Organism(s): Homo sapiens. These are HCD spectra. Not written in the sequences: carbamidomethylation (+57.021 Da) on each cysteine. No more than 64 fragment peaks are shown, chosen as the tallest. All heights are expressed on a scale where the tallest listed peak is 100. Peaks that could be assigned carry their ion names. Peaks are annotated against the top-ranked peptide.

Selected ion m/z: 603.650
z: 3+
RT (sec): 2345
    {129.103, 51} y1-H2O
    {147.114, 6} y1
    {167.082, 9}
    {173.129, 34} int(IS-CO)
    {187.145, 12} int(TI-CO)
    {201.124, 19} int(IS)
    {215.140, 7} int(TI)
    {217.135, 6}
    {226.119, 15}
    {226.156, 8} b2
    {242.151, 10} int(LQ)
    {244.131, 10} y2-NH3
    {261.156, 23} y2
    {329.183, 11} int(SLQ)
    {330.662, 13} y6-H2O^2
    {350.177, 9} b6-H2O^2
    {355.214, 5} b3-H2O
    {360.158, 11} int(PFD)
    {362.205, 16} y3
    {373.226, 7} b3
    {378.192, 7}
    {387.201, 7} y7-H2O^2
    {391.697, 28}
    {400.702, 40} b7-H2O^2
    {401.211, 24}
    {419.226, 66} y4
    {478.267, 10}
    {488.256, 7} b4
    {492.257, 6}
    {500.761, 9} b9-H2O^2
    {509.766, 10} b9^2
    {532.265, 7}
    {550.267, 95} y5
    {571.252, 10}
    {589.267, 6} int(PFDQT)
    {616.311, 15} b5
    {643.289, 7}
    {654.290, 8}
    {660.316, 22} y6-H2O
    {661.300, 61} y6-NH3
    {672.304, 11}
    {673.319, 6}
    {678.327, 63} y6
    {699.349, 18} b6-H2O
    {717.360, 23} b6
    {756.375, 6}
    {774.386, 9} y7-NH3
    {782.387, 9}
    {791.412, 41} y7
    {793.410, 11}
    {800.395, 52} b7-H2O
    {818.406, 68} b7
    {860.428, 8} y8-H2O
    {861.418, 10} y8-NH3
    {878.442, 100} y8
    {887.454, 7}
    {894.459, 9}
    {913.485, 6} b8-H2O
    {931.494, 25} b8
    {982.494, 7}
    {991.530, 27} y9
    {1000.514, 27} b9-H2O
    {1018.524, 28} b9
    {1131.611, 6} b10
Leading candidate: KPFDQTTISLQMGTNK (99%)
Modifications: none; Chemical formula: C78H129N21O26S; Bonds covered: 14 of 15; Protein's organism: Homo sapiens; Observed mass: 1807.928 Da; Order not fixed by the main ion series: K1-P2